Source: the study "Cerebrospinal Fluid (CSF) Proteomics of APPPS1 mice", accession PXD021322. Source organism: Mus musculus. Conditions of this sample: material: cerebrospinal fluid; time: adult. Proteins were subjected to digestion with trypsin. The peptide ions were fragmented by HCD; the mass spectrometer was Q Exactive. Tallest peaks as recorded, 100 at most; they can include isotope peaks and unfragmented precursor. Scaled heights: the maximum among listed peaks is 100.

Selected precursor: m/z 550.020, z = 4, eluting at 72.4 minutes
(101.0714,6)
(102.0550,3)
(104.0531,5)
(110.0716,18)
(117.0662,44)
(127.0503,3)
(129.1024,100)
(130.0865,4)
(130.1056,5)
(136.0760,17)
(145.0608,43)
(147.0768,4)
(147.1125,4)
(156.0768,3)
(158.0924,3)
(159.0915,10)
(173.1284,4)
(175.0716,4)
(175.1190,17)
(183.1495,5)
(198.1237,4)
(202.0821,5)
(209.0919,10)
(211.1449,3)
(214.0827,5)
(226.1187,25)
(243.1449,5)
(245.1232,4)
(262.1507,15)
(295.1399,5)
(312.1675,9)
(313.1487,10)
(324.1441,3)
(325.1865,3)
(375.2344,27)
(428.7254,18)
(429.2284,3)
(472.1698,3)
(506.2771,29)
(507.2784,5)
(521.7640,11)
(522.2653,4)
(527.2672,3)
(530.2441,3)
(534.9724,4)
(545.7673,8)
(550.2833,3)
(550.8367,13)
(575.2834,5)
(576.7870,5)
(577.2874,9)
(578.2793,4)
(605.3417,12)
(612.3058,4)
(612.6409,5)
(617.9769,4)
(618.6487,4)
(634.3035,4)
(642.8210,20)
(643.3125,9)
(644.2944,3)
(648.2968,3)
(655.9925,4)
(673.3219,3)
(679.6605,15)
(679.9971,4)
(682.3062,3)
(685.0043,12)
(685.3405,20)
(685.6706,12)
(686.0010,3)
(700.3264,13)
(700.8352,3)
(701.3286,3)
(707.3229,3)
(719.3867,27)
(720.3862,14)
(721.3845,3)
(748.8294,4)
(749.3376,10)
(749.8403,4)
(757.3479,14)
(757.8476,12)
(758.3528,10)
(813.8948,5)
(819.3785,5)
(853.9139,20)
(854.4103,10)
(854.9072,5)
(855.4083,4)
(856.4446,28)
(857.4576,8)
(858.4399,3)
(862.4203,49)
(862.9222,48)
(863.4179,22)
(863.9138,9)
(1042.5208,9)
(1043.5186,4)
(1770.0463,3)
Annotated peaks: y1 +R = 175.1190 | y2 +S = 262.1507 | y3 +I = 375.2344 | y4 +M = 506.2771 | y5 +V = 605.3417 | y6 +N = 719.3867 | y7 +H = 856.4446 | y7²⁺ = 428.7254 | y8 +W = 1042.5208 | y8²⁺ = 521.7640 | y10²⁺ +NQ = 642.8210 | y11²⁺ +D = 700.3264 | y12²⁺ +N = 757.3479 | y13²⁺ +L = 813.8948 | y14²⁺ +P = 862.4203 | y14³⁺ = 575.2834 | y15³⁺ +K = 617.9769 | y16³⁺ +N = 655.9925 | y17³⁺ +S = 685.0043 | b2 +GS = 145.0608 | b11²⁺ = 578.2793 | y1-NH3 = 158.0924 | y2-NH3 = 245.1232 | y9-H2O²⁺ = 576.7870 | y9-NH3²⁺ = 577.2874 | y10-NH3²⁺ = 634.3035 | y12-NH3²⁺ = 748.8294 | y14-NH3²⁺ = 853.9139 | b2-H2O = 127.0503 | b3-H2O = 214.0827 | a2 = 117.0662 | precursor-NH3⁴⁺ = 545.7673 | SS-CO internal = 147.0768 | SS internal = 175.0716 | PL-CO internal = 183.1495 | SN internal = 202.0821 | PL internal = 211.1449 | NK internal = 243.1449 | WH internal = 324.1441 | PLN internal = 325.1865 | imm. Q = 101.0714 | imm. M = 104.0531 | imm. H = 110.0716 | imm. W = 159.0915 | y7²⁺ iso1 = 429.2284 | y4 iso1 = 507.2784 | y8²⁺ iso1 = 522.2653 | y17³⁺ iso1 = 685.3405 | y17³⁺ iso2 = 685.6706 | y17³⁺ iso3 = 686.0010 | y6 iso1 = 720.3862 | y6 iso2 = 721.3845 | y12²⁺ iso1 = 757.8476 | y12²⁺ iso2 = 758.3528 | y14-NH3²⁺ iso1 = 854.4103 | y14-NH3²⁺ iso2 = 854.9072 | y14-NH3²⁺ iso3 = 855.4083 | y14²⁺ iso1 = 862.9222 | y14²⁺ iso2 = 863.4179 | y14²⁺ iso3 = 863.9138 | y8 iso1 = 1043.5186
Best match: GSSNKPLNDNQWHNVMISR
Conf.: 0.99
Modifications: none; Molecular formula: C92H145N31O30S; Calculated monoisotopic mass: 2196.0494 Da; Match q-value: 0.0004; Residues whose order the peaks leave open: G1-S2, N10-Q11